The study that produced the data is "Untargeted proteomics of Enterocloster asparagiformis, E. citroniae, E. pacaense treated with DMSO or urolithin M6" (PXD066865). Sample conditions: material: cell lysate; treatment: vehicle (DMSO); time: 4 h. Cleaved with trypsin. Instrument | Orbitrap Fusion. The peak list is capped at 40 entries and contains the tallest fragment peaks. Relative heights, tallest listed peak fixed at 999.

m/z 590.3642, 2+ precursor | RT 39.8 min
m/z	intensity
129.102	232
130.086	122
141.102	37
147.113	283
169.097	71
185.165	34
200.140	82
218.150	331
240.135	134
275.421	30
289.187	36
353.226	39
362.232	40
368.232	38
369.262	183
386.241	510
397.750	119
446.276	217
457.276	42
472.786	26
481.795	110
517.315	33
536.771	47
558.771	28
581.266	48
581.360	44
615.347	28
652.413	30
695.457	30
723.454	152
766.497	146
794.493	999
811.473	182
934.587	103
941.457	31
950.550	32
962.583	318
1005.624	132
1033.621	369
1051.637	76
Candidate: IVRPVSAAPAAK
Confidence in the match: 99%
Not ruled out: nothing close
Modifications: none; Elemental formula: C53H94N16O14; Calculated monoisotopic mass: 1178.7135 Da; Error: +0.3 ppm; Intensity explained: 95%; Bonds covered: 8 of 11; Measured neutral mass: 1178.714 Da; Order not fixed by the main ion series: I1-R3, P4-V5
Assigned peaks:
- y1-H2O, 129.102
- y1-NH3, 130.086
- internal AP-CO, 141.102
- y1, 147.113
- internal AP, 169.097
- a2, 185.165
- y2-H2O, 200.140
- y2, 218.150
- internal AAP, 240.135
- y3, 289.187
- b7-H2O²⁺, 353.226
- b7²⁺, 362.232
- y4-H2O, 368.232
- b3, 369.262
- y4, 386.241
- b8²⁺, 397.750
- b9²⁺, 446.276
- y5, 457.276
- b10-H2O²⁺, 472.786
- b10²⁺, 481.795
- b11²⁺, 517.315
- parent-H2O²⁺, 581.360
- y7, 615.347
- b6, 652.413
- a7, 695.457
- b7, 723.454
- a8, 766.497
- b8, 794.493
- y9, 811.473
- a10, 934.587
- y10-NH3, 950.550
- b10, 962.583
- a11, 1005.624
- b11, 1033.621